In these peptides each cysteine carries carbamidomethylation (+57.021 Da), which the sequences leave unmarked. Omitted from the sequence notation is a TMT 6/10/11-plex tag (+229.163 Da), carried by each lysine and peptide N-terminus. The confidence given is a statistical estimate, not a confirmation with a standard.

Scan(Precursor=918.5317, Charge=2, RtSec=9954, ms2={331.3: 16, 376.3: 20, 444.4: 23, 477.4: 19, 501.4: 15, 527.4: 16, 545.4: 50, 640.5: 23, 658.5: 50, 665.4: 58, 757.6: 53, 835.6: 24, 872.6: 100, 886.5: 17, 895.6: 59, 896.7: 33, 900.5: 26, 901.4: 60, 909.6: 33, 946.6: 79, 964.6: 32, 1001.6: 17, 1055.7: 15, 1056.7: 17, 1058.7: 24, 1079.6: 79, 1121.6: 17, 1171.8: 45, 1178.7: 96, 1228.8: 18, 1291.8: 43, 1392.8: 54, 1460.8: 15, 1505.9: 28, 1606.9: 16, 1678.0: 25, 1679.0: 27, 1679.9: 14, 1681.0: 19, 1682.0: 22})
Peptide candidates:
1. TLTIVDT(+27.99)GIGMTK (45%)
2. TLTLVDT(+27.99)GIGMTK (45%)
I/L variants: identical fragment masses.
Observed mass: 1835.049 Da
Ion assignments for the leading candidate: 331.3 [b1] | 376.3 [y1] | 444.4 [b2] | 477.4 [y2] | 527.4 [b3-H2O] | 545.4 [b3] | 640.5 [b4-H2O] | 658.5 [b4] | 665.4 [y4] | 757.6 [b5] | 835.6 [y6] | 872.6 [b6] | 909.6 [precursor-H2O²⁺] | 964.6 [y7] | 1001.6 [b7] | 1058.7 [b8] | 1079.6 [y8] | 1171.8 [b9] | 1178.7 [y9] | 1228.8 [b10] | 1291.8 [y10] | 1392.8 [y11] | 1460.8 [b12] | 1505.9 [y12]

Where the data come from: The sample was sourced from Homo sapiens. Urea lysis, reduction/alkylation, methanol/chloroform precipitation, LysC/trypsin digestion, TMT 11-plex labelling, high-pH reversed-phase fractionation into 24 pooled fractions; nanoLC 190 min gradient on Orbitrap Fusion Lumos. Sample conditions: run type: fraction series; strain: Jurkat; material: cells; health: T-cell acute lymphoblastic leukemia cell line; time: 4 hours; tmt channels: vehicle (DMSO) x3, ALV1 1 µM, ALV2 1 µM; fraction: 8. Digestion: trypsin. Acquired on Orbitrap Fusion Lumos with CID. Expect fragment mass errors of up to 0.5 m/z.